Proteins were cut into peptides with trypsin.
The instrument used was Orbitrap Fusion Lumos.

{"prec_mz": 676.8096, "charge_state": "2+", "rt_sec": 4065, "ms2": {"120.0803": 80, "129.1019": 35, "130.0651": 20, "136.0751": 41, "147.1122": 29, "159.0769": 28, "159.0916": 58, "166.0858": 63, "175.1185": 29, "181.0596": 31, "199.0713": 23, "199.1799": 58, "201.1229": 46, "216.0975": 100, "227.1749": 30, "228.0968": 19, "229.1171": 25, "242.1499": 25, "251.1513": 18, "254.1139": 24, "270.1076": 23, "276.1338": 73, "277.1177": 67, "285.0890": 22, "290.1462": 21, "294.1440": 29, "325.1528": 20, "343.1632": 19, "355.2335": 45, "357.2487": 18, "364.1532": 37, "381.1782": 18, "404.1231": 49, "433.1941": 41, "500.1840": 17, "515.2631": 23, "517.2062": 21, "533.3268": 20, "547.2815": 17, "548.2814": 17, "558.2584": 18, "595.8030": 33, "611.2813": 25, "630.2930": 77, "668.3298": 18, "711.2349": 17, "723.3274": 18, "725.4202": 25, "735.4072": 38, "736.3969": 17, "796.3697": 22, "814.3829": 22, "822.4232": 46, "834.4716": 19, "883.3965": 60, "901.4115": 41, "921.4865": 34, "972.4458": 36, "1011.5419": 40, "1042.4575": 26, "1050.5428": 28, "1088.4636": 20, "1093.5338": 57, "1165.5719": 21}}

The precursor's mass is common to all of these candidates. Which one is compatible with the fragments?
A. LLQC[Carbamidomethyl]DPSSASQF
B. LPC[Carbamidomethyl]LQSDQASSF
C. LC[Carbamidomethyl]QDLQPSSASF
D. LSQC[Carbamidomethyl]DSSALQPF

Choose A, LLQC[Carbamidomethyl]DPSSASQF.

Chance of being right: 99%
Marked peaks: F immonium 120.08, b5 630.29, y2-H2O 276.13, y2-NH3 277.12, y1 166.09, b8-H2O 883.40, a2 199.18, int. QC[Carbamidomethyl]D 404.12, b3 355.23, b8 901.41, y3-NH3 364.15, b9 972.45, b2 227.17, y2 294.14, b10-NH3 1042.46, b4 515.26, b7-H2O 796.37, b7 814.38, int. LQC[Carbamidomethyl]D 517.21, int. PSSA 343.16, y7 723.33, y3 381.18